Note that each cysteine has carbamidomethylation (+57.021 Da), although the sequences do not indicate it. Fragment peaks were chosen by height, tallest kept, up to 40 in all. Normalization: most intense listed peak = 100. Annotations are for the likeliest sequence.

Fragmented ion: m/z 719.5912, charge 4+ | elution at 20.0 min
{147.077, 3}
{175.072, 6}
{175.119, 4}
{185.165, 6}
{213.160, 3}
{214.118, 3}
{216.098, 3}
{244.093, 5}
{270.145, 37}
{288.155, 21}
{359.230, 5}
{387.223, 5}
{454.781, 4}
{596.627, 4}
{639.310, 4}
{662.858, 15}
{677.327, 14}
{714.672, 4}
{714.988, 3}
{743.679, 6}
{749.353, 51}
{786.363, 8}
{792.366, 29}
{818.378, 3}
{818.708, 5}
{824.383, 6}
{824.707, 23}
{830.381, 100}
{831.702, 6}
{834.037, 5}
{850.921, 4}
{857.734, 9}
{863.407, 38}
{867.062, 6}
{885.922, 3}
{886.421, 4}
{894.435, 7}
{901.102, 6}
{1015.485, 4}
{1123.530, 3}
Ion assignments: y1 175.119, y7++ 454.781, y11++ 662.858, y15++ 850.921, y16++ 894.435, y16+++ 596.627, y17+++ 639.310, y18++ 1015.485, y18+++ 677.327, y20++ 1123.530, y20+++ 749.353, y21+++ 792.366, y22+++ 830.381, y23+++ 863.407, y24+++ 901.102, b2 175.072, b3 288.155, b4 387.223, y16-NH3++ 885.922, b3-H2O 270.145, a2 147.077, a4 359.230, internal LV-CO 185.165, internal LV 213.160, internal VN 214.118, internal QS 216.098, internal NE 244.093, y16-NH3++ isotope 886.421
Peptide matches:
- SSLVNESENQSSSSDSEAERRPQPVR [0.90]
Chemical formula: C113H187N39O49
Monoisotopic mass: 2874.3340 Da
Precursor error: +0.6 ppm
Explained intensity: 82%
Residues whose order the peaks leave open: S7-E8, S12-D15, S16-E19, R20-V25

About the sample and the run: Conditions of this sample: run type: standard. Fragmentation mode: HCD. The peptides are synthetic standards.